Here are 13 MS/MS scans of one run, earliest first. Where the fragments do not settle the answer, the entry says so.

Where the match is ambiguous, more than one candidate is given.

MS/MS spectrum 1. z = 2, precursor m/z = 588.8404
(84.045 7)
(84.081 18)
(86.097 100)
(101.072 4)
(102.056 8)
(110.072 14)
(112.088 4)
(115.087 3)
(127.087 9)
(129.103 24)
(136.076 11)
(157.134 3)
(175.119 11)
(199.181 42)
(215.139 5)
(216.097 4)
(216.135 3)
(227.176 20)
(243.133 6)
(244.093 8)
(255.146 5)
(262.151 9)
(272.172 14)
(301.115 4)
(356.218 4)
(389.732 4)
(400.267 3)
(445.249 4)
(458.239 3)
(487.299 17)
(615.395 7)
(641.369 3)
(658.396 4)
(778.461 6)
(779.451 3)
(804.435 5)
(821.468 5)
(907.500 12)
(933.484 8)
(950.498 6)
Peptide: LLEYK[Carbamyl]SKPR (highly likely, 85%)
PTMs: carbamylation on K5
Calculated monoisotopic mass: 1175.6663 Da
Error: -0.0 ppm
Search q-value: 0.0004
Matched peaks: [(175.119, "y(1)"), (272.172, "y(2)"), (400.267, "y(3)"), (487.299, "y(4)"), (658.396, "y(5)"), (821.468, "y(6)"), (950.498, "y(7)"), (227.176, "b(2)"), (356.218, "b(3)"), (255.146, "y(2)-NH3"), (641.369, "y(5)-NH3"), (804.435, "y(6)-NH3"), (933.484, "y(7)-NH3"), (199.181, "a(2)"), (215.139, "internal LE-CO"), (216.135, "internal SK"), (243.133, "internal LE"), (84.045, "imm(E-H2O)"), (84.081, "imm(K-NH3)"), (86.097, "imm(L/I)"), (102.056, "imm(E)"), (112.088, "imm(R-NH3)"), (136.076, "imm(Y)")]

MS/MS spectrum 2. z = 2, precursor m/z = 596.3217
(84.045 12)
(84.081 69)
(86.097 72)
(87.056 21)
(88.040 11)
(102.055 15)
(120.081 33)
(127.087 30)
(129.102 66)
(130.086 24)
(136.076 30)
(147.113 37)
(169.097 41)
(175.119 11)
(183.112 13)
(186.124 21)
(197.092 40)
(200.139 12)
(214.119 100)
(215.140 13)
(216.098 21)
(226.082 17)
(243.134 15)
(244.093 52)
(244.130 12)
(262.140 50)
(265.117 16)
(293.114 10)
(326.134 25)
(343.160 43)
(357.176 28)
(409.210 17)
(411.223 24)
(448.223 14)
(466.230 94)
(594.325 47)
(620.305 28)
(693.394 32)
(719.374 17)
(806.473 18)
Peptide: unidentified

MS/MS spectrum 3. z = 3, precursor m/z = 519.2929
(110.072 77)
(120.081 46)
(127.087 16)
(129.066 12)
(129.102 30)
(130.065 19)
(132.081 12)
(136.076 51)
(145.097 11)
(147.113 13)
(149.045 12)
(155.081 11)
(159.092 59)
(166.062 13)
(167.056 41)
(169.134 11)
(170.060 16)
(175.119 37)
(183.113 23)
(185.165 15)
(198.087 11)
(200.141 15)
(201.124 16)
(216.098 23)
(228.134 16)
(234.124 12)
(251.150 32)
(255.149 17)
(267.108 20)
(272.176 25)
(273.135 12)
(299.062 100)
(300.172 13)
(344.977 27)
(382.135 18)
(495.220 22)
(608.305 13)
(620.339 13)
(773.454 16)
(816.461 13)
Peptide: none found

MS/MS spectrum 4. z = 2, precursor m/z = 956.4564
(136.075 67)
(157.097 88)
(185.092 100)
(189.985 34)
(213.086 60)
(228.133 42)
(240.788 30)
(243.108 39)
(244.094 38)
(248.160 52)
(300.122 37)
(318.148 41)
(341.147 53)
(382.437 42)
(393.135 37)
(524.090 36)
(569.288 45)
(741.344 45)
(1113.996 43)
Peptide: SPDQQNLIFQGDGYTTK (more likely than not, 65%)
Matched peaks: [(248.160, "y(2)"), (569.288, "y(5)"), (741.344, "y(7)"), (185.092, "b(2)"), (300.122, "b(3)"), (157.097, "a(2)"), (213.086, "internal PD"), (228.133, "internal NL"), (243.108, "internal QN"), (244.094, "internal DQ"), (341.147, "internal PDQ"), (136.075, "imm(Y)")]

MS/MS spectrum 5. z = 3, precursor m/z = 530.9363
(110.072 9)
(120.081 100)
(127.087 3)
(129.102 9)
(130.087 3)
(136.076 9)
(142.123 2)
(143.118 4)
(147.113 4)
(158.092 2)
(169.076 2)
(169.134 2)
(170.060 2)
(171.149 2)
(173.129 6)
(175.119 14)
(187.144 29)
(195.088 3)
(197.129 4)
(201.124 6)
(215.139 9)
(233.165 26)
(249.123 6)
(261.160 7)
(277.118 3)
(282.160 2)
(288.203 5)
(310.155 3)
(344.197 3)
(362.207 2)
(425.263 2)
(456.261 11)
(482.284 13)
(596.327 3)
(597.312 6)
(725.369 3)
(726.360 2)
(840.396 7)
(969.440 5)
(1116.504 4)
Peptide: FLTLFENEN[Deamidated]GHIR (highly likely, 85%); or FLTLFEN[Deamidated]ENGHIR (less likely, 15%)
These differ only in where the modification sits.
PTMs: deamidation on N9
Calculated monoisotopic mass: 1589.7838 Da
Error: +2.0 ppm
Matched peaks under the best match: [(175.119, "y(1)"), (288.203, "y(2)"), (425.263, "y(3)"), (482.284, "y(4)"), (597.312, "y(5)"), (726.360, "y(6)"), (840.396, "y(7)"), (969.440, "y(8)"), (1116.504, "y(9)"), (261.160, "b(2)"), (362.207, "b(3)"), (158.092, "y(1)-NH3"), (344.197, "b(3)-H2O"), (233.165, "a(2)"), (187.144, "internal LT-CO"), (195.088, "internal GH"), (197.129, "internal LT-H2O"), (215.139, "internal LT"), (249.123, "internal FE-CO"), (277.118, "internal FE"), (110.072, "imm(H)"), (120.081, "imm(F)")]

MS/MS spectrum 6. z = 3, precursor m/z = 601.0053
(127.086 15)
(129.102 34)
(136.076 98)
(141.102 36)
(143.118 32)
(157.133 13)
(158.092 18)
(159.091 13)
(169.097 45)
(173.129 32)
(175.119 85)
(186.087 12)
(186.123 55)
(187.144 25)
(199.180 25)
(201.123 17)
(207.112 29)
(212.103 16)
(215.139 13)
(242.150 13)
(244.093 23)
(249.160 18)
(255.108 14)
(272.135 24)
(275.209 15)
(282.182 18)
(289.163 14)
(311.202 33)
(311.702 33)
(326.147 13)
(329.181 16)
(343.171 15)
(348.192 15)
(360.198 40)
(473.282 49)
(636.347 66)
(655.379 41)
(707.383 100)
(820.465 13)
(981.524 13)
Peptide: GDAIK[Carbamidomethyl]LPAGTIAYLANR (more likely than not, 70%)
Matched peaks: [(175.119, "y(1)"), (289.163, "y(2)"), (360.198, "y(3)"), (473.282, "y(4)"), (636.347, "y(5)"), (707.383, "y(6)"), (820.465, "y(7)"), (244.093, "b(3)"), (655.379, "b(6)"), (981.524, "b(10)"), (158.092, "y(1)-NH3"), (272.135, "y(2)-NH3"), (343.171, "y(3)-NH3"), (141.102, "internal PA-CO"), (169.097, "internal PA"), (186.087, "internal AN"), (187.144, "internal TI-CO"), (215.139, "internal TI"), (282.182, "internal LPA"), (348.192, "internal IAY"), (136.076, "imm(Y)")]

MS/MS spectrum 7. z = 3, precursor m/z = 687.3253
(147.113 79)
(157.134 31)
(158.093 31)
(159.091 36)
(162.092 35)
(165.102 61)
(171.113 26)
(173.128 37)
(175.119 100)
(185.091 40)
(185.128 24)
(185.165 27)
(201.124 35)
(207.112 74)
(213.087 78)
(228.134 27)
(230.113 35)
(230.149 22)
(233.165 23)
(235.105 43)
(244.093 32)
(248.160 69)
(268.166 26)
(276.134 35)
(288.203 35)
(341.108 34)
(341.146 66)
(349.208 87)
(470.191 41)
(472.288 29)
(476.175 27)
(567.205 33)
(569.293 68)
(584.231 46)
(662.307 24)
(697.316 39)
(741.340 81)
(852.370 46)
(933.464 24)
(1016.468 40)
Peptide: FSPDQQN[Deamidated]LIFQGDGYTTK (about even, 40%); or FSPDQQ[Deamidated]NLIFQGDGYTTK (less likely, 25%); or FSPDQ[Deamidated]QNLIFQGDGYTTK (less likely, 20%)
These differ only in where the modification sits.
Matched peaks under the best match: [(147.113, "y(1)"), (248.160, "y(2)"), (349.208, "y(3)"), (569.293, "y(5)"), (741.340, "y(7)"), (1016.468, "y(9)"), (235.105, "b(2)"), (230.149, "y(2)-H2O"), (852.370, "y(8)-NH3"), (207.112, "a(2)"), (341.146, "internal PDQ"), (584.231, "internal PDQQN[Deamidated]"), (697.316, "internal PDQQN[Deamidated]L")]

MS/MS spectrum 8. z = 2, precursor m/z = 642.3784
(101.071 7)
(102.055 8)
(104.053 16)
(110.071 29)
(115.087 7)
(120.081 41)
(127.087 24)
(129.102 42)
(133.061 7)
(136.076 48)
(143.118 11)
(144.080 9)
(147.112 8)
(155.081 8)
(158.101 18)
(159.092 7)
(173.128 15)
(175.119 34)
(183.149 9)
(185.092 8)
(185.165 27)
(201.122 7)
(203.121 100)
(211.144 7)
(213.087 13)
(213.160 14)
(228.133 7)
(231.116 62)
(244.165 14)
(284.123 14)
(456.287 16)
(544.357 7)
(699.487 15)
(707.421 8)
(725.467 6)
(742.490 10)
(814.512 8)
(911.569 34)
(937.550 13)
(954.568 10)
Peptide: unassigned

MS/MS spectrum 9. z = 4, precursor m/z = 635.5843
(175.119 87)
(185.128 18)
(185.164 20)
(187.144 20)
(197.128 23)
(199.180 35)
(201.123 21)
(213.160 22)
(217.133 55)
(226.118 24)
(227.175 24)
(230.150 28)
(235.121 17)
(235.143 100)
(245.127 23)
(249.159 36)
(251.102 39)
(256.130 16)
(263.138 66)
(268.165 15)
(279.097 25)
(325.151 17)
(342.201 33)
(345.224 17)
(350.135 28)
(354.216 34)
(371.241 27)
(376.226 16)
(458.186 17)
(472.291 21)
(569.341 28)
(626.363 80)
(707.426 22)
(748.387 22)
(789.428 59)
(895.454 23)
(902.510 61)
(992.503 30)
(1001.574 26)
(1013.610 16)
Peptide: YVLLDYAPGTSN[Deamidated]DKVLYGPTPVR (about even, 55%); or YVLLDYAPGTSNDKVLYGPTPVR picked at isotope +1 (less likely, 35%)
The extra dalton could be deamidation or an isotope peak.
Matched peaks under the best match: [(175.119, "y(1)"), (371.241, "y(3)"), (472.291, "y(4)"), (569.341, "y(5)"), (626.363, "y(6)"), (789.428, "y(7)"), (902.510, "y(8)"), (1001.574, "y(9)"), (263.138, "b(2)"), (376.226, "b(3)"), (992.503, "b(9)"), (354.216, "y(3)-NH3"), (245.127, "b(2)-H2O"), (235.143, "a(2)"), (185.164, "internal VL-CO"), (197.128, "internal PV"), (199.180, "internal LL-CO"), (213.160, "internal VL"), (226.118, "internal APG"), (227.175, "internal LL"), (251.102, "internal DY-CO"), (256.130, "internal PGT"), (279.097, "internal DY"), (342.201, "internal LLD"), (350.135, "internal DYA"), (458.186, "internal PGTSN[Deamidated]")]

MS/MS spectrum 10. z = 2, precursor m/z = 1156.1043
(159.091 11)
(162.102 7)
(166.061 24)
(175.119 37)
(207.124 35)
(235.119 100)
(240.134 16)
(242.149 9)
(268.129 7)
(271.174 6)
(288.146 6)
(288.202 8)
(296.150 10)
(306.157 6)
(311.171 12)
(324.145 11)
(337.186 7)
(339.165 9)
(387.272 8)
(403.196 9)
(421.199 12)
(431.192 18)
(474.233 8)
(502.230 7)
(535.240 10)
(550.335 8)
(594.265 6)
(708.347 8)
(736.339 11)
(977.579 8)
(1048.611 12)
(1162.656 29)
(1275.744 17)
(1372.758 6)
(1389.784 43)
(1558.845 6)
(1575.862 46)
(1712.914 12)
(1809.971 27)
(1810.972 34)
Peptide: N[Ammonia-loss]GIYAPHWNINANSLLYVIR (more likely than not, 70%)
Matched peaks: [(175.119, "y(1)"), (288.202, "y(2)"), (387.272, "y(3)"), (550.335, "y(4)"), (977.579, "y(8)"), (1048.611, "y(9)"), (1162.656, "y(10)"), (1275.744, "y(11)"), (1389.784, "y(12)"), (1575.862, "y(13)"), (1712.914, "y(14)"), (1809.971, "y(15)"), (268.129, "b(3)"), (431.192, "b(4)"), (502.230, "b(5)"), (736.339, "b(7)"), (271.174, "y(2)-NH3"), (1372.758, "y(12)-NH3"), (1558.845, "y(13)-NH3"), (240.134, "a(3)"), (403.196, "a(4)"), (474.233, "a(5)"), (708.347, "a(7)"), (207.124, "internal PH-CO"), (235.119, "internal PH"), (296.150, "internal HW-CO"), (306.157, "internal APH"), (324.145, "internal HW"), (421.199, "internal PHW"), (535.240, "internal PHWN"), (159.091, "imm(W)"), (1810.972, "y(15) isotope")]

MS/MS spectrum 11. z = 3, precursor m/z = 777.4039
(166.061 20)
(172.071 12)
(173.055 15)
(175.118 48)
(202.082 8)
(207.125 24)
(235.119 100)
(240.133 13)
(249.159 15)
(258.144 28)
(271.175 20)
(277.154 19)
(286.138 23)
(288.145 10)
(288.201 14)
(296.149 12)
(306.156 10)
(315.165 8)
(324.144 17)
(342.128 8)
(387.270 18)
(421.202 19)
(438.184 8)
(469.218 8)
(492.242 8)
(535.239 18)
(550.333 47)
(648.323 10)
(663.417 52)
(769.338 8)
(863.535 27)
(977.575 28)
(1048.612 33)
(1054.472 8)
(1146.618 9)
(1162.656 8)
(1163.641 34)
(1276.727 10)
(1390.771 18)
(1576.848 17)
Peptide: N[Deamidated]GIYAPHWNNNANSLLYVIR (highly likely, 85%)
PTMs: deamidation on N1
Calculated monoisotopic mass: 2329.1604 Da
Error: +12.7 ppm
Matched peaks: [(175.118, "y(1)"), (288.201, "y(2)"), (387.270, "y(3)"), (550.333, "y(4)"), (663.417, "y(5)"), (863.535, "y(7)"), (977.575, "y(8)"), (1048.612, "y(9)"), (1162.656, "y(10)"), (173.055, "b(2)"), (286.138, "b(3)"), (1054.472, "b(9)"), (271.175, "y(2)-NH3"), (258.144, "a(3)"), (202.082, "internal NS"), (207.125, "internal PH-CO"), (235.119, "internal PH"), (249.159, "internal IY-CO"), (277.154, "internal IY"), (296.149, "internal HW-CO"), (306.156, "internal APH"), (315.165, "internal NSL"), (324.144, "internal HW"), (438.184, "internal HWN"), (469.218, "internal YAPH"), (535.239, "internal PHWN")]

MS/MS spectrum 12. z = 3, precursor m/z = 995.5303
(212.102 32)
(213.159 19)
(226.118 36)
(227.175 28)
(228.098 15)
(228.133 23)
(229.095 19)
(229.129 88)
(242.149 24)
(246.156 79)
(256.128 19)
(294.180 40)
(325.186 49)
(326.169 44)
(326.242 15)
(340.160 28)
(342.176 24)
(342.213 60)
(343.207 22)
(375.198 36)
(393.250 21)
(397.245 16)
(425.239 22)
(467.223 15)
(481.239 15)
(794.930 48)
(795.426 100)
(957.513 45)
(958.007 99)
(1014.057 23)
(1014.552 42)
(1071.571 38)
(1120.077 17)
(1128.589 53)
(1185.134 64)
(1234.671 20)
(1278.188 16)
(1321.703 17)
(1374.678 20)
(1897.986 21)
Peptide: LAGTSSVINNLPLDVVAATFNLQRN[Deamidated]EAR (about even, 50%); or LAGTSSVINNLPLDVVAATFN[Deamidated]LQRNEAR (less likely, 20%); or LAGTSSVINNLPLDVVAATFNLQ[Deamidated]RNEAR (less likely, 15%)
These differ only in where the modification sits.
Matched peaks under the best match: [(246.156, "y(2)"), (375.198, "y(3)"), (795.426, "y(14)^2"), (958.007, "y(17)^2"), (1014.552, "y(18)^2"), (1071.571, "y(19)^2"), (1128.589, "y(20)^2"), (1185.134, "y(21)^2"), (1234.671, "y(22)^2"), (1278.188, "y(23)^2"), (1321.703, "y(24)^2"), (242.149, "b(3)"), (957.513, "b(10)"), (229.129, "y(2)-NH3"), (1374.678, "y(12)-NH3"), (1897.986, "y(17)-NH3"), (1120.077, "y(20)-NH3^2"), (325.186, "b(4)-H2O"), (213.159, "internal VI"), (228.133, "internal IN"), (229.095, "internal NN"), (342.176, "internal INN"), (425.239, "internal PLDV")]

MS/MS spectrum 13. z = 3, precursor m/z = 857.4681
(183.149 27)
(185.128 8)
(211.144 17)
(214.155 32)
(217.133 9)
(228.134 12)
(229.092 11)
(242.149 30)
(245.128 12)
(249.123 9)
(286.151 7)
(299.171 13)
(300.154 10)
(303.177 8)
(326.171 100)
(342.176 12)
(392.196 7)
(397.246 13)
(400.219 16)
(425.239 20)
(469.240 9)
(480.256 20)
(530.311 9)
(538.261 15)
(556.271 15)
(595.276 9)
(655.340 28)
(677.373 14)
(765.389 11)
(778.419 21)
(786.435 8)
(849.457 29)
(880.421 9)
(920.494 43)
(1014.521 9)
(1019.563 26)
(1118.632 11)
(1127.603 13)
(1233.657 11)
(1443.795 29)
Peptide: [Carbamidomethyl]-LAGTSSVINNLPLDVVAATFNLQR (more likely than not, 70%)
Matched peaks: [(303.177, "y(2)"), (677.373, "y(5)"), (778.419, "y(6)"), (849.457, "y(7)"), (920.494, "y(8)"), (1019.563, "y(9)"), (1118.632, "y(10)"), (1233.657, "y(11)"), (1443.795, "y(13)"), (242.149, "b(2)"), (299.171, "b(3)"), (400.219, "b(4)"), (786.435, "b(8)"), (1014.521, "b(10)"), (1127.603, "b(11)"), (286.151, "y(2)-NH3"), (469.240, "b(5)-H2O"), (556.271, "b(6)-H2O"), (655.340, "b(7)-H2O"), (214.155, "a(2)"), (183.149, "internal LP-CO"), (211.144, "internal LP"), (228.134, "internal IN"), (229.092, "internal NN"), (249.123, "internal TF"), (326.171, "internal PLD"), (342.176, "internal INN"), (425.239, "internal PLDV")]

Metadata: Protease: trypsin. Fragmentation technique: HCD.